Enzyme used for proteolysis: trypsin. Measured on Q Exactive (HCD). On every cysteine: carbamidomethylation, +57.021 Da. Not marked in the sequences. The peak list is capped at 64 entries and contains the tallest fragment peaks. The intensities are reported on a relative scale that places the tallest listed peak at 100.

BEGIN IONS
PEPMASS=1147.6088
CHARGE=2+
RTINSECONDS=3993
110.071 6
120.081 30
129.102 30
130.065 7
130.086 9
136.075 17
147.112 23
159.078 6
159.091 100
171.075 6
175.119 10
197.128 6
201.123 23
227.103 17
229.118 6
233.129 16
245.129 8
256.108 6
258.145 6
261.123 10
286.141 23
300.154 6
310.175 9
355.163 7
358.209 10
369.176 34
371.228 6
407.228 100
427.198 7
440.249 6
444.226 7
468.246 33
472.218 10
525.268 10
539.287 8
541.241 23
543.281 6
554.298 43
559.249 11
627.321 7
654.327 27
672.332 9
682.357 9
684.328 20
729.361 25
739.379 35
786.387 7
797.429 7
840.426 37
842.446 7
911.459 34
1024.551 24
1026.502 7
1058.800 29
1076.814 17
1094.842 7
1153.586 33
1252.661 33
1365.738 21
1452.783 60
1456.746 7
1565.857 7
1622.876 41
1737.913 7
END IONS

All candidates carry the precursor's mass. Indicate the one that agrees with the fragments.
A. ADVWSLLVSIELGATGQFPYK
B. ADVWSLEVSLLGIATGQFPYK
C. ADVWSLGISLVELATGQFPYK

(C)

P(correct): 99%
Matched peaks: 147.112 y1; 310.175 y2; 407.228 y3; 554.298 y4; 682.357 y5; 739.379 y6; 840.426 y7; 911.459 y8; 1024.551 y9; 1153.586 y10; 1252.661 y11; 1365.738 y12; 1452.783 y13; 1565.857 y14; 1622.876 y15; 286.141 b3; 472.218 b4; 559.249 b5; 672.332 b6; 729.361 b7; 842.446 b8; 129.102 y1-H2O; 130.086 y1-NH3; 541.241 b5-H2O; 654.327 b6-H2O; 159.078 a2; 258.145 a3; 444.226 a4; 201.123 int(SL); 229.118 int(VE); 233.129 int(PY-CO); 245.129 int(FP); 261.123 int(PY); 371.228 int(SLGI); 120.081 immonium F; 136.075 immonium Y; 159.091 immonium W